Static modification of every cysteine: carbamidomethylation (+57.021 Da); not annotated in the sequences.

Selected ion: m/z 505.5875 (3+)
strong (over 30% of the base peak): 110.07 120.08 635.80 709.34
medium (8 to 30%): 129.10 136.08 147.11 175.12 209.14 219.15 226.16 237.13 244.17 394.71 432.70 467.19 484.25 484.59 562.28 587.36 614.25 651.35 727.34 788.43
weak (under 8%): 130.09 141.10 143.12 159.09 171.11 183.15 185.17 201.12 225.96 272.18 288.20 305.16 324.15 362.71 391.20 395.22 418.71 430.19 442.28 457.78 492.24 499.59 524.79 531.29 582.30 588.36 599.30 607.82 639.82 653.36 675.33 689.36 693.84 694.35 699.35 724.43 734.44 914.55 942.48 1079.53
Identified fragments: y1 +K (147.11); y2 +P (244.17); y3 +M[+15.9949] (391.20); y5 +FL (651.35); y6 +H (788.43); y6²⁺ (394.71); y8²⁺ +FL (524.79); y9²⁺ +N[+0.9840] (582.30); y10²⁺ +D (639.82); y11²⁺ +V (689.36); b2 +HV (237.13); b4 +DN[+0.9840] (467.19); b5 +F (614.25); b6 +L (727.34); b7²⁺ +H (432.70); y1-H2O (129.10); y1-NH3 (130.09); y2-H2O (226.16); y6-CH4SO²⁺ (362.71); b6-H2O (709.34); a2 (209.14); a6 (699.35); precursor-H2O³⁺ (499.59); imm. H (110.07); imm. F (120.08)
Sequences that fit:
- HVDN[+0.9840]FLHFLM[+15.9949]PK: 0.99
Mods: deamidation on N4 and oxidation on M10
Elemental formula: C71H103N17O18S
Explained intensity: 63%
Neutral mass: 1513.741 Da

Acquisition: The sample analysed here came from Scophthalmus maximus. Turbot were injected intraperitoneally with PBS, live Edwardsiella piscicida EIB202, or inactivated EIB202 to test how immune stimulation changes the liver lipid droplet proteome. Liver lipid droplets were isolated 48 hours after injection and analysed by label-free quantitative proteomics. Experimental condition: material: liver lipid droplets; time: 48 hours post-injection; treatment: PBS injection (control). Digest: trypsin. The spectra come from Q Exactive HF, and fragmentation was by HCD.